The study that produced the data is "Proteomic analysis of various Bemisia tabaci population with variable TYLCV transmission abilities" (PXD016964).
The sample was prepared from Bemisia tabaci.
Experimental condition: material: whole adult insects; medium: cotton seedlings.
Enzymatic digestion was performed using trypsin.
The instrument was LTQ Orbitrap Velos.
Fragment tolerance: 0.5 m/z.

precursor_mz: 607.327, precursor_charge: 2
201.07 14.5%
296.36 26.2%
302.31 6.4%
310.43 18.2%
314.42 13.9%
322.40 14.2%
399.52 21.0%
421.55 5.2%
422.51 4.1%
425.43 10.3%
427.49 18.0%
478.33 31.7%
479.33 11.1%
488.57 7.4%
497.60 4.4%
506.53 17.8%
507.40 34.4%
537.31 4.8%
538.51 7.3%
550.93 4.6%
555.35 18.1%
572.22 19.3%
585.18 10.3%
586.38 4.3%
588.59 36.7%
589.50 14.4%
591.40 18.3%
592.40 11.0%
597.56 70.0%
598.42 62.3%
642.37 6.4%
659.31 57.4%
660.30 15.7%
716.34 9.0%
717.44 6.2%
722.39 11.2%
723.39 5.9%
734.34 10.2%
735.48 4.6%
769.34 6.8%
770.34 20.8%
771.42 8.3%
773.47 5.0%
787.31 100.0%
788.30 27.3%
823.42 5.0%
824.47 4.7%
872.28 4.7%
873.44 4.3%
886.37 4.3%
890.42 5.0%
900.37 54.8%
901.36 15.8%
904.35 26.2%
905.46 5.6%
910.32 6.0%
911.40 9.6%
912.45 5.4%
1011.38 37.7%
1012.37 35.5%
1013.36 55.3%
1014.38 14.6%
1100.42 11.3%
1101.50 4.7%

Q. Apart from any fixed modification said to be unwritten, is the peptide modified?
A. No modifications to list.

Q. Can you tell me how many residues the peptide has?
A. 10 amino acid residues.

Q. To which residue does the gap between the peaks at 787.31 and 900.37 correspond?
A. A residue mass of 113.08, that of leucine or isoleucine (L/I), matches the observed gap of 113.06.

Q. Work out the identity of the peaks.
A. 572.22 is y4, 659.31 is y5, 787.31 is y6, 900.37 is y7, 1013.36 is y8, 507.40 is y8++, 1100.42 is y9, 550.93 is y9++, 201.07 is b2, 427.49 is b4, 555.35 is b5, 642.37 is b6, 904.35 is b8, 769.34 is y6-H2O, 770.34 is y6-NH3, 537.31 is b5-H2O, 886.37 is b8-H2O, 660.30 is y5 13C, 788.30 is y6 13C, 901.36 is y7 13C, 905.46 is b8 13C, 1014.38 is y8 13C, 1101.50 is y9 13C

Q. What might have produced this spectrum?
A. {"LSLIQSFDYK": "confident, 99%"}

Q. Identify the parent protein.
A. Apolipophorins (BEMITA_LOCUS5570, A0A9P0F084), residues 1246 to 1255 (shared; other genes: 1).